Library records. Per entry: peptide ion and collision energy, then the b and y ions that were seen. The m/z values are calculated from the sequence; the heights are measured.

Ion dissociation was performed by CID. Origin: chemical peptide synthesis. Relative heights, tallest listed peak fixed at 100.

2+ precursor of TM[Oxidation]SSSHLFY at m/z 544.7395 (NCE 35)
182.081 = 25% [y1+]
249.090 = 24% [b2+]
290.150 = 1% [y4++]
324.126 = 6% [b6++]
329.150 = 42% [y2+]
336.122 = 7% [b3+]
377.182 = 1% [y6++]
380.668 = 40% [b7++]
420.698 = 1% [y7++]
442.234 = 5% [y3+]
454.203 = 100% [b8++]
494.216 = 6% [y8++]
510.186 = 1% [b5+]
579.293 = 2% [y4+]
647.245 = 16% [b6+]
666.325 = 6% [y5+]
753.357 = 11% [y6+]
760.329 = 59% [b7+]
840.389 = 83% [y7+]
907.398 = 61% [b8+]
987.424 = 2% [y8+]

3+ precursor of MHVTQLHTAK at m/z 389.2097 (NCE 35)
135.057 = 1% [b2++]
147.113 = 17% [y1+]
160.102 = 1% [y3++]
184.591 = 1% [b3++]
218.150 = 4% [y2+]
228.632 = 7% [y4++]
235.115 = 9% [b4++]
269.107 = 46% [b2+]
285.174 = 7% [y5++]
299.144 = 4% [b5++]
319.198 = 12% [y3+]
368.175 = 100% [b3+]
399.727 = 15% [y7++]
424.216 = 10% [b7++]
449.261 = 53% [y8++]
456.257 = 18% [y4+]
469.223 = 7% [b4+]
474.740 = 18% [b8++]
510.258 = 23% [b9++]
517.791 = 66% [y9++]
569.341 = 8% [y5+]
597.281 = 6% [b5+]
697.399 = 3% [y6+]
710.365 = 2% [b6+]
798.447 = 3% [y7+]
897.515 = 1% [y8+]

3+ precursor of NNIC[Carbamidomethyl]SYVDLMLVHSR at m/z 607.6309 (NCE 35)
175.119 = 1% [y1+]
200.109 = 1% [y3++]
229.093 = 9% [b2+]
249.643 = 1% [y4++]
262.151 = 3% [y2+]
306.185 = 1% [y5++]
342.177 = 13% [b3+]
399.210 = 3% [y3+]
428.247 = 5% [y7++]
485.761 = 6% [y8++]
498.278 = 4% [y4+]
502.208 = 2% [b4+]
535.295 = 11% [y9++]
589.240 = 24% [b5+]
611.362 = 1% [y5+]
616.826 = 4% [y10++]
660.342 = 21% [y11++]
740.358 = 100% [y12++]
742.403 = 3% [y6+]
752.303 = 1% [b6+]
780.371 = 5% [b13++]
796.900 = 37% [y13++]
823.887 = 1% [b14++]
851.372 = 2% [b7+]
853.921 = 3% [y14++]
855.487 = 3% [y7+]
966.399 = 1% [b8+]
970.514 = 2% [y8+]
1069.582 = 1% [y9+]
1079.483 = 1% [b9+]
1210.523 = 1% [b10+]
1232.646 = 1% [y10+]
1319.678 = 1% [y11+]
1323.607 = 1% [b11+]

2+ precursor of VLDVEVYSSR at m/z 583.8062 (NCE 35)
175.119 = 4% [y1+]
213.160 = 14% [b2+]
262.151 = 7% [y2+]
306.161 = 1% [y5++]
328.187 = 25% [b3+]
349.183 = 25% [y3+]
370.682 = 1% [y6++]
420.217 = 1% [y7++]
427.255 = 21% [b4+]
477.730 = 2% [y8++]
512.246 = 52% [y4+]
534.272 = 5% [y9++]
556.298 = 23% [b5+]
611.315 = 37% [y5+]
655.366 = 32% [b6+]
740.357 = 72% [y6+]
818.429 = 19% [b7+]
839.426 = 23% [y7+]
905.461 = 6% [b8+]
954.453 = 100% [y8+]
992.494 = 1% [b9+]
1067.537 = 4% [y9+]

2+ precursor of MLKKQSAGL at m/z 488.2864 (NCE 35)
189.123 = 11% [y2+]
245.132 = 18% [b2+]
260.160 = 2% [y3+]
302.177 = 1% [y6++]
347.193 = 5% [y4+]
358.710 = 2% [b6++]
366.224 = 86% [y7++]
373.227 = 4% [b3+]
394.228 = 16% [b7++]
422.739 = 57% [b8++]
422.766 = 57% [y8++]
475.251 = 8% [y5+]
501.322 = 4% [b4+]
603.346 = 55% [y6+]
629.380 = 12% [b5+]
716.412 = 6% [b6+]
731.441 = 100% [y7+]
787.449 = 14% [b7+]
844.471 = 21% [b8+]
844.525 = 21% [y8+]

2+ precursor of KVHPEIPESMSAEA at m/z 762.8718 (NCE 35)
219.098 = 1% [y2+]
228.171 = 1% [b2+]
290.135 = 1% [y3+]
365.230 = 12% [b3+]
377.167 = 1% [y4+]
401.235 = 1% [b7++]
462.282 = 1% [b4+]
465.756 = 1% [b8++]
508.207 = 2% [y5+]
509.272 = 1% [b9++]
574.792 = 3% [b10++]
591.325 = 4% [b5+]
595.239 = 3% [y6+]
618.308 = 8% [b11++]
649.290 = 1% [y12++]
653.827 = 32% [b12++]
704.409 = 55% [b6+]
718.348 = 100% [b13++]
724.282 = 1% [y7+]
801.462 = 1% [b7+]
821.335 = 43% [y8+]
930.504 = 4% [b8+]
934.419 = 2% [y9+]
1017.536 = 2% [b9+]
1063.461 = 1% [y10+]
1148.577 = 8% [b10+]
1160.514 = 17% [y11+]
1235.609 = 3% [b11+]
1297.573 = 3% [y12+]
1306.646 = 5% [b12+]
1396.641 = 1% [y13+]

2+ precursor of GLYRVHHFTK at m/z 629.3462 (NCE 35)
248.160 = 17% [y2+]
295.176 = 1% [b5++]
335.177 = 1% [y5++]
384.711 = 1% [y6++]
395.229 = 36% [y3+]
432.235 = 38% [b7++]
462.762 = 4% [y7++]
490.277 = 14% [b4+]
505.770 = 95% [b8++]
532.288 = 43% [y4+]
544.293 = 10% [y8++]
556.293 = 64% [b9++]
589.346 = 19% [b5+]
600.835 = 1% [y9++]
669.347 = 14% [y5+]
726.405 = 100% [b6+]
768.415 = 7% [y6+]
863.464 = 85% [b7+]
924.516 = 3% [y7+]
1010.532 = 64% [b8+]
1087.580 = 1% [y8+]
1111.580 = 5% [b9+]

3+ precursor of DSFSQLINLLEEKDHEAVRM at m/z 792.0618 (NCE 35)
303.157 = 1% [y5++]
306.159 = 2% [y2+]
350.135 = 2% [b3+]
371.687 = 3% [y6++]
405.228 = 1% [y3+]
429.200 = 1% [y7++]
437.167 = 4% [b4+]
476.265 = 5% [y4+]
493.248 = 4% [y8++]
557.769 = 7% [y9++]
565.225 = 3% [b5+]
605.308 = 5% [y5+]
622.290 = 11% [y10++]
678.309 = 15% [b6+]
678.832 = 15% [y11++]
735.375 = 10% [y12++]
742.366 = 14% [y6+]
759.396 = 1% [b13++]
848.938 = 97% [y14++]
857.393 = 5% [y7+]
885.439 = 3% [b15++]
905.436 = 83% [b8+]
905.480 = 83% [y15++]
949.960 = 3% [b16++]
969.509 = 45% [y16++]
985.479 = 3% [b17++]
985.488 = 3% [y8+]
1013.025 = 100% [y17++]
1018.520 = 3% [b9+]
1035.013 = 1% [b18++]
1086.560 = 21% [y18++]
1114.531 = 4% [y9+]
1130.076 = 1% [y19++]
1131.604 = 2% [b10+]
1243.574 = 2% [y10+]
1260.647 = 1% [b11+]
1356.658 = 1% [y11+]
1389.690 = 1% [b12+]
1469.742 = 1% [y12+]
1517.785 = 1% [b13+]
1583.785 = 1% [y13+]
1632.812 = 1% [b14+]
1696.869 = 1% [y14+]
1769.870 = 1% [b15+]

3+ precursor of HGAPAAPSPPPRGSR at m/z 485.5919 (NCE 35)
160.090 = 1% [y3++]
175.119 = 1% [y1+]
195.088 = 9% [b2+]
238.140 = 1% [y4++]
253.130 = 1% [b6++]
262.151 = 1% [y2+]
266.125 = 9% [b3+]
286.667 = 1% [y5++]
301.656 = 1% [b7++]
319.172 = 1% [y3+]
335.193 = 1% [y6++]
345.172 = 1% [b8++]
363.178 = 1% [b4+]
383.720 = 4% [y7++]
427.236 = 1% [y8++]
434.215 = 1% [b5+]
442.225 = 1% [b10++]
475.274 = 1% [y4+]
475.762 = 6% [y9++]
505.252 = 2% [b6+]
511.281 = 3% [y10++]
546.799 = 2% [y11++]
568.802 = 1% [b12++]
572.326 = 1% [y5+]
595.325 = 100% [y12++]
602.305 = 1% [b7+]
630.844 = 27% [y13++]
640.828 = 1% [b14++]
659.355 = 45% [y14++]
669.379 = 1% [y6+]
689.337 = 1% [b8+]
766.432 = 1% [y7+]
786.389 = 1% [b9+]
853.464 = 1% [y8+]
950.517 = 1% [y9+]
1021.554 = 1% [y10+]
1092.591 = 1% [y11+]

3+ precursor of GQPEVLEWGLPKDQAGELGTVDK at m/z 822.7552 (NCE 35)
262.140 = 1% [y2+]
361.208 = 1% [y3+]
381.206 = 1% [y7++]
412.183 = 1% [b4+]
445.235 = 1% [y9++]
462.256 = 1% [y4+]
509.264 = 1% [y10++]
511.251 = 1% [b5+]
519.277 = 2% [y5+]
566.778 = 1% [y11++]
624.335 = 2% [b6+]
632.361 = 2% [y6+]
679.352 = 19% [y13++]
725.372 = 1% [b13++]
735.894 = 9% [y14++]
753.378 = 2% [b7+]
761.404 = 100% [y7+]
764.404 = 12% [y15++]
789.402 = 3% [b14++]
818.425 = 1% [y8+]
853.431 = 1% [b16++]
857.444 = 6% [y16++]
889.463 = 3% [y9+]
917.952 = 1% [b17++]
921.965 = 7% [y17++]
939.457 = 3% [b8+]
978.507 = 11% [y18++]
996.479 = 3% [b9+]
1003.005 = 1% [b19++]
1017.521 = 1% [y10+]
1028.042 = 4% [y19++]
1092.563 = 2% [y20++]
1103.063 = 1% [b21++]
1109.563 = 4% [b10+]
1132.548 = 2% [y11+]
1141.089 = 92% [y21++]
1160.576 = 1% [b22++]
1206.615 = 1% [b11+]
1260.643 = 1% [y12+]
1334.710 = 1% [b12+]
1357.696 = 1% [y13+]
1470.780 = 1% [y14+]
1842.923 = 1% [y17+]

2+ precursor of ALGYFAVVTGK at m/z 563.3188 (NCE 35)
185.128 = 12% [b2+]
204.134 = 4% [y2+]
242.150 = 7% [b3+]
252.163 = 1% [y5++]
305.182 = 16% [y3+]
361.216 = 1% [y7++]
404.250 = 17% [y4+]
405.213 = 20% [b4+]
442.747 = 1% [y8++]
471.258 = 4% [y9++]
503.319 = 11% [y5+]
527.800 = 6% [y10++]
552.282 = 13% [b5+]
574.356 = 23% [y6+]
623.319 = 8% [b6+]
721.424 = 65% [y7+]
722.387 = 32% [b7+]
821.456 = 14% [b8+]
884.488 = 10% [y8+]
922.503 = 6% [b9+]
941.509 = 100% [y9+]
979.525 = 1% [b10+]
1054.593 = 1% [y10+]

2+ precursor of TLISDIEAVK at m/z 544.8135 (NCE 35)
215.139 = 31% [b2+]
246.181 = 1% [y2+]
317.218 = 2% [y3+]
328.223 = 12% [b3+]
381.206 = 1% [y7++]
415.255 = 4% [b4+]
437.748 = 11% [y8++]
446.261 = 3% [y4+]
494.290 = 1% [y9++]
530.282 = 2% [b5+]
559.345 = 3% [y5+]
643.366 = 2% [b6+]
674.372 = 6% [y6+]
761.404 = 47% [y7+]
772.409 = 2% [b7+]
843.446 = 1% [b8+]
874.488 = 100% [y8+]
942.514 = 6% [b9+]
987.572 = 1% [y9+]

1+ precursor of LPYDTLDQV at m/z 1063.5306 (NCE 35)
361.172 = 1% [y3+]
374.207 = 3% [b3+]
474.256 = 1% [y4+]
489.234 = 15% [b4+]
575.304 = 3% [y5+]
590.282 = 24% [b5+]
690.330 = 3% [y6+]
703.366 = 22% [b6+]
818.393 = 100% [b7+]
853.394 = 4% [y7+]
946.452 = 50% [b8+]
950.447 = 15% [y8+]

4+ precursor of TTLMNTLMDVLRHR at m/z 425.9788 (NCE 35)
175.119 = 5% [y1+]
203.103 = 9% [b2+]
227.482 = 1% [y5+++]
234.643 = 1% [y3++]
265.824 = 1% [y6+++]
291.185 = 1% [y4++]
309.504 = 6% [y7+++]
312.178 = 1% [y2+]
316.187 = 1% [b3+]
340.719 = 5% [y5++]
347.199 = 5% [y8+++]
380.882 = 4% [y9+++]
398.233 = 12% [y6++]
418.896 = 2% [y10+++]
447.227 = 2% [b4+]
462.576 = 1% [y11+++]
463.753 = 100% [y7++]
500.271 = 11% [y12+++]
509.599 = 2% [b13+++]
520.295 = 24% [y8++]
561.270 = 3% [b5+]
570.819 = 5% [y9++]
627.840 = 1% [y10++]
662.318 = 14% [b6+]
693.361 = 1% [y11++]
695.365 = 1% [b12++]
763.895 = 1% [b13++]
775.402 = 1% [b7+]